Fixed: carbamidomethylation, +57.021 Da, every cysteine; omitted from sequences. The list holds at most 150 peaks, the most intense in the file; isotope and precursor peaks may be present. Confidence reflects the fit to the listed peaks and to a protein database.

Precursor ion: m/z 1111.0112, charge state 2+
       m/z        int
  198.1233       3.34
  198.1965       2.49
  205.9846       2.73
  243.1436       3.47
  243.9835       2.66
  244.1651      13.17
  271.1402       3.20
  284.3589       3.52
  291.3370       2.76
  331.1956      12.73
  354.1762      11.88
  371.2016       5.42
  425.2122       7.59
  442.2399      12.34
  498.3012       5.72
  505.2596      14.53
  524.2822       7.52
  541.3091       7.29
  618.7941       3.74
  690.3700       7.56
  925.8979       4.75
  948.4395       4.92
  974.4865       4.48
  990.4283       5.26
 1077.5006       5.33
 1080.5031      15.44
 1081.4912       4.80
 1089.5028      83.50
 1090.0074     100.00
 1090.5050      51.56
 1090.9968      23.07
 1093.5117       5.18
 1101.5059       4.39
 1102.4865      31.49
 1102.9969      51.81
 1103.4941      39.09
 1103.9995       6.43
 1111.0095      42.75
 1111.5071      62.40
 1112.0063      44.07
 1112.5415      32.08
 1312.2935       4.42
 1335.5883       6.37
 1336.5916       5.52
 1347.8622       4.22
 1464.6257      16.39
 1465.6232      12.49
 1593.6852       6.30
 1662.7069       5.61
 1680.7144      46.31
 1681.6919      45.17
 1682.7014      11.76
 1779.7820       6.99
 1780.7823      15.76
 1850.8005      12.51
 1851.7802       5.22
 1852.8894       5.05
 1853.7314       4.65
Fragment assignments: parent^2 iso1 at 1111.5071; parent-NH3^2 iso1 at 1102.9969; y15 at 1680.7144; parent^2 iso2 at 1112.0063; parent^2 at 1111.0095; parent-NH3^2 iso2 at 1103.4941; parent-NH3^2 at 1102.4865; y13 at 1464.6257; y5 at 505.2596; y2 at 244.1651; y3 at 331.1956; y17 at 1850.8005; y13 iso1 at 1465.6232; b4 at 442.2399; b3-NH3 at 354.1762; b4-NH3 at 425.2122; y7 at 690.3700; b5-NH3 at 524.2822; b5 at 541.3091; y16 at 1779.7820; parent-NH3^2 iso3 at 1103.9995; y12 at 1335.5883; y14 at 1593.6852; y15-H2O at 1662.7069; y12 iso1 at 1336.5916; b3 at 371.2016; y10 at 1077.5006; y17^2 at 925.8979; b2 at 243.1436; int. AQA at 271.1402
Likeliest peptide: (+43.01)-KAQAVSEEEEEEEGKSSSPK
Probability: 99%
Modifications: carbamylation on the N-terminus; Protein: ATP-dependent RNA helicase DDX24 (DDX24, Q9GZR7); Location: 77-96; Organism: Homo sapiens; Order not shown by the fragments: K1-A2, G14-K15, P19-K20

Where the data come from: The sample was obtained from Homo sapiens. Recorded for this sample: strain: LoVo. Proteins were subjected to digestion with trypsin. Fragmentation by HCD.